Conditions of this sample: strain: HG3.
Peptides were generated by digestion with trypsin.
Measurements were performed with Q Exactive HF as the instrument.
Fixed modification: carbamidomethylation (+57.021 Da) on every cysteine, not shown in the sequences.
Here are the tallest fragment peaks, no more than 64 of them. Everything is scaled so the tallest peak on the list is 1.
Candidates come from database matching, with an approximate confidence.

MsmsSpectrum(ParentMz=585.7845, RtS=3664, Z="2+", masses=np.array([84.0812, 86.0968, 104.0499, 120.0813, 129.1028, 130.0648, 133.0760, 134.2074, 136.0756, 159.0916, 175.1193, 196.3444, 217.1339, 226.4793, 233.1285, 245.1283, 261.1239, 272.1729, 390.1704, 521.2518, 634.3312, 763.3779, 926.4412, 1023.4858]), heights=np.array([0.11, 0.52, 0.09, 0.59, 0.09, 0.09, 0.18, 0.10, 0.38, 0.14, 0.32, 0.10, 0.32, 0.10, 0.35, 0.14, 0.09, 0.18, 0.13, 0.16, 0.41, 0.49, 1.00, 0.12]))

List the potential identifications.
FPYELSAGMR
Certainty: 99%
Also possible: none found

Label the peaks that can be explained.
ion	m/z
y_8	926.44
imm. F	120.08
imm. L/I	86.10
y_7	763.38
y_6	634.33
imm. Y	136.08
a_2	217.13
y_1	175.12
y_5	521.25
b_2	245.13
y_9	1023.49
y_5 2+	261.12
imm. M	104.05

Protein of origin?
ATP-binding cassette domain-containing protein (NMQ05_07975, A0ACD4BA43, Microbacterium maritypicum), residues 154 to 163; the same sequence is also encoded elsewhere (other genes: 1).